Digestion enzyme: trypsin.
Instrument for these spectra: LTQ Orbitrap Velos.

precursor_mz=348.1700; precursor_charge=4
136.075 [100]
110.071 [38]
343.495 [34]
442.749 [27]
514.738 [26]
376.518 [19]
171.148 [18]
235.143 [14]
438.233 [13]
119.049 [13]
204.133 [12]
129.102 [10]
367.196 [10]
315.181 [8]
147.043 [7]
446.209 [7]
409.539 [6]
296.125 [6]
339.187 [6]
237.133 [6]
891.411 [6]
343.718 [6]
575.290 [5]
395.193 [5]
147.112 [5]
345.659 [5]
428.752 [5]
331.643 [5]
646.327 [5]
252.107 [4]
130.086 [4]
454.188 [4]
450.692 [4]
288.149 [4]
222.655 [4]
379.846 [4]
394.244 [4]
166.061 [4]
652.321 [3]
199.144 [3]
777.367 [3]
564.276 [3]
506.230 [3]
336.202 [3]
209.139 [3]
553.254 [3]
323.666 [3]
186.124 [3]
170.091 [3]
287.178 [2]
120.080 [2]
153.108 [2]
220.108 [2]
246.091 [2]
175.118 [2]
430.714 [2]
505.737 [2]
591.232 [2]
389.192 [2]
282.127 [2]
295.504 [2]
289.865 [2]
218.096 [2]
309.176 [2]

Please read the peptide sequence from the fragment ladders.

The neutral mass calculated from the precursor m/z 348.1700 and charge 4+ is 1388.651 Da.

y ladder, starting at 19.018 for water plus a proton, read from the C-terminus:
y1 147.112: +128.094 = K
y2 204.133: +57.021 = G
y3 367.196: +163.063 = Y
y4 438.233: +71.037 = A
y5 575.290: +137.057 = H
y6 646.327: +71.037 = A
y7 777.367: +131.040 = M
y8 891.411: +114.044 = N
From the last y ion to the whole peptide (MH+): 498.25 = a stretch of undetermined residues

Result: (498.25 Da)NMAHAYGK, incomplete where a mass is shown.

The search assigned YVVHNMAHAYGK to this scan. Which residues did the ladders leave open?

YVVH accounts for the 498.25 gap (calc. 498.259).
Calculated mass 1388.666 Da; observed 1388.651 Da.

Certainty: 90%
Ion assignments: {"110.071": "Imm-H", "129.102": "y(1)-H2O", "130.086": "y(1)-NH3", "136.075": "Imm-Y", "147.112": "y(1)", "171.148": "int. VV-CO", "186.124": "y(2)-H2O", "199.144": "int. VV", "204.133": "y(2)", "209.139": "int. VH-CO", "218.096": "int. NM-CO", "235.143": "a(2)", "237.133": "int. VH", "246.091": "int. NM", "252.107": "int. HN", "288.149": "y(5)++", "323.666": "y(6)++", "336.202": "int. VVH", "343.495": "y(9)+++", "367.196": "y(3)", "376.518": "y(10)+++", "389.192": "y(7)++", "409.539": "y(11)+++", "438.233": "y(4)", "446.209": "y(8)++", "454.188": "int. HNMA", "506.230": "y(9)-NH3++", "514.738": "y(9)++", "564.276": "y(10)++", "575.290": "y(5)", "646.327": "y(6)", "777.367": "y(7)", "891.411": "y(8)"}